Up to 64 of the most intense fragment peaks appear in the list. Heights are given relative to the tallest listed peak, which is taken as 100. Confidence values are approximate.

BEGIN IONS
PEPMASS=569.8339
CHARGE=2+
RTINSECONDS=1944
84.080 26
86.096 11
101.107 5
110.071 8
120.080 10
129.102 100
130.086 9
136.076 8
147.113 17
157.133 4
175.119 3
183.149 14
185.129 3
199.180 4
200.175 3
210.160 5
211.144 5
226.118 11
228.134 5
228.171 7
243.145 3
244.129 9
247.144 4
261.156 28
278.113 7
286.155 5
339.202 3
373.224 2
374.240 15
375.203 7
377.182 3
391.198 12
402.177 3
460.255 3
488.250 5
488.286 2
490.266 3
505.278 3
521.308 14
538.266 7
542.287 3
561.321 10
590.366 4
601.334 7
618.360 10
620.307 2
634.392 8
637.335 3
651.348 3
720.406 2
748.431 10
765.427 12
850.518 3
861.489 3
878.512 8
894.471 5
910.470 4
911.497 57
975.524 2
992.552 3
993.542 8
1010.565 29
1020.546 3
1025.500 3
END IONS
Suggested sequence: KVYNLFLNK (very high, 99%)
Molecular formula: C55H87N13O13; Calculated monoisotopic mass: 1137.6546 Da; Precursor mass error: -1.2 ppm; Bond coverage: 8 of 8; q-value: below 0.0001
Identified fragments:
  84.080 imm K-NH3
  86.096 imm L/I
  101.107 a1
  120.080 imm F
  129.102 y1-H2O
  130.086 y1-NH3
  136.076 imm Y
  147.113 y1
  200.175 a2
  210.160 b2-H2O
  211.144 b2-NH3
  228.134 NL internal
  228.171 b2
  243.145 y2-H2O
  244.129 y2-NH3
  261.156 y2
  278.113 YN internal
  373.224 b3-H2O
  374.240 y3
  375.203 NLF internal
  377.182 VYN internal
  391.198 YNL internal
  488.250 b4-NH3
  488.286 NLFL internal
  490.266 VYNL internal
  505.278 b4
  521.308 y4
  538.266 YNLF internal
  561.321 prec-NH3 2+
  590.366 a5
  601.334 b5-NH3
  618.360 b5
  634.392 y5
  748.431 y6
  765.427 b6
  850.518 a7
  861.489 b7-NH3
  878.512 b7
  894.471 y7-NH3
  911.497 y7
  975.524 b8-NH3
  992.552 b8
  993.542 y8-NH3
  1010.565 y8

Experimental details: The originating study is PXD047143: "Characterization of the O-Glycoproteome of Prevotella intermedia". The biological source of the sample is Prevotella intermedia ATCC 25611 = DSM 20706. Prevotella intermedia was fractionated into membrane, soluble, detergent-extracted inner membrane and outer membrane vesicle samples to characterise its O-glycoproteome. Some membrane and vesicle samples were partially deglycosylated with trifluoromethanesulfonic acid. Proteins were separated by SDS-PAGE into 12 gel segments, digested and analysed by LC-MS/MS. The sample: strain: ATCC 25611. The peptides come from proteins digested with trypsin. Spectrometer: Orbitrap Fusion Lumos.